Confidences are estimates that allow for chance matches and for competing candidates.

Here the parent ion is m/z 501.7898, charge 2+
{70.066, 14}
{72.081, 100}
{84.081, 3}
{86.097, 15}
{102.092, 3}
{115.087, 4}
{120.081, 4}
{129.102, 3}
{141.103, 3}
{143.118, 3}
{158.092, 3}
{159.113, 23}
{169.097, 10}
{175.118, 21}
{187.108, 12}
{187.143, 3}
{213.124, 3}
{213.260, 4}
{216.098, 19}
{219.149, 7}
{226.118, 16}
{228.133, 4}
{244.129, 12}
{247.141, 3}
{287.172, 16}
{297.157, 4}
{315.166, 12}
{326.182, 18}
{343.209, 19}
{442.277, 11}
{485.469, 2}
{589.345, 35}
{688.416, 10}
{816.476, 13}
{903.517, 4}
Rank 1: VSGAVFVPAR
Estimated confidence: confident
Error: -0.8 ppm; Matched intensity: 87%; Bonds covered: 8 of 9; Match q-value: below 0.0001; Neutral mass: 1001.565 Da
Fragment annotation:
70.066,P immonium
72.081,V immonium
120.081,F immonium
158.092,y(1)-NH3+
159.113,a(2)+
169.097,b(2)-H2O+
175.118,y(1)+
187.108,b(2)+
216.098,int. SGA
226.118,b(3)-H2O+
228.133,int. GAV
244.129,b(3)+
287.172,a(4)+
297.157,b(4)-H2O+
315.166,b(4)+
326.182,y(3)-NH3+
343.209,y(3)+
442.277,y(4)+
589.345,y(5)+
688.416,y(6)+
816.476,y(8)+
903.517,y(9)+

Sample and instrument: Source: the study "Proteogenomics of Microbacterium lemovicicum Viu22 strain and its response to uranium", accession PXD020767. Sample source (organism): Microbacterium sp. LEw-1055. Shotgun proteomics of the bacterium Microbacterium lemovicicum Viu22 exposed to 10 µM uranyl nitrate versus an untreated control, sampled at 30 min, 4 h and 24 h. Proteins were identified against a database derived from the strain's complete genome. Sample conditions: strain: Viu22. Protease: trypsin. Instrument: Q Exactive HF.